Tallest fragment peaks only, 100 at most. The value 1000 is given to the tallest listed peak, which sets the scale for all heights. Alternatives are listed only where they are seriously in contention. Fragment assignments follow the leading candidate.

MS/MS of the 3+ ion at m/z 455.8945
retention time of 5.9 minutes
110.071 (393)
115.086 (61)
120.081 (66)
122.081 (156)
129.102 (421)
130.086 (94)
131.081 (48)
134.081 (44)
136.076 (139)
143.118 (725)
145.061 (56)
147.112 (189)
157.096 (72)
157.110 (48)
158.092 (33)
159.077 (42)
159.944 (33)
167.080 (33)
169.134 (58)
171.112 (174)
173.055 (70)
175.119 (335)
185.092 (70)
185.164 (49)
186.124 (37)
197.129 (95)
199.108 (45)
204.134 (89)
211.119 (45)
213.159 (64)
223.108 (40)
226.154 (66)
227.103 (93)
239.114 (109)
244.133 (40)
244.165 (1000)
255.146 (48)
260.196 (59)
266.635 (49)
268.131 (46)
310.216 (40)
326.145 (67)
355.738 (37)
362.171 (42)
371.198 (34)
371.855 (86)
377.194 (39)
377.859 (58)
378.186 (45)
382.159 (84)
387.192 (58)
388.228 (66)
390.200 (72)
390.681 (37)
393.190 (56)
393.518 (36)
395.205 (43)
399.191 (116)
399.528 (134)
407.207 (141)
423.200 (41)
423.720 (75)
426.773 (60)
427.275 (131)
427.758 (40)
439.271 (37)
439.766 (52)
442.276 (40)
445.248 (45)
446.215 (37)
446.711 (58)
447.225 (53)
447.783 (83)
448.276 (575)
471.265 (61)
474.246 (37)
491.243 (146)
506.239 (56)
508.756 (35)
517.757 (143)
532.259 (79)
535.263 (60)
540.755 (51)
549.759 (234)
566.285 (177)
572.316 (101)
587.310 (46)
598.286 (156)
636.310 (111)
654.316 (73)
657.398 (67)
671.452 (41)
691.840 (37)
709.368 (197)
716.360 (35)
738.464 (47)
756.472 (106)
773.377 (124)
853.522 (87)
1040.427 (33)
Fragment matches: imm(H) = 110.071 | a2 = 143.118 | y1-NH3 = 158.092 | b2 = 171.112 | y1 = 175.119 | y5++ = 268.131 | internal-STH = 326.145 | y4-NH3 = 371.198 | y7-H2O++ = 378.186 | y7++ = 387.192 | y4 = 388.228 | y11+++ = 399.191 | y11+++ isotope = 399.528 | b8-H2O++ = 407.207 | internal-PSTH = 423.200 | y8-H2O++ = 446.711 | y5-CH4SO = 471.265 | y9++ = 506.239 | y10-CH4SO++ = 517.757 | y5 = 535.263 | y10-H2O++ = 540.755 | y10++ = 549.759 | y11-CH4SO++ = 566.285 | y6-CH4SO = 572.316 | y11++ = 598.286 | y6 = 636.310 | y7-CH4SO = 709.368 | y7 = 773.377
Proposed peptides:
- AVPSTHHTM[Oxidation]GGVR (99%)
Intensity explained: 38%
Bond coverage: 8 of 12
Neutral mass: 1364.662 Da

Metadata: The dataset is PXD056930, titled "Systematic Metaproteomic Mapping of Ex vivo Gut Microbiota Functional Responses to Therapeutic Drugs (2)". Sample conditions: organism: human gut metagenome; material: feces (ex vivo cultured gut microbiota). Enzyme: trypsin. The measurements used Orbitrap Exploris 480 as the mass spectrometer and HCD for fragmentation.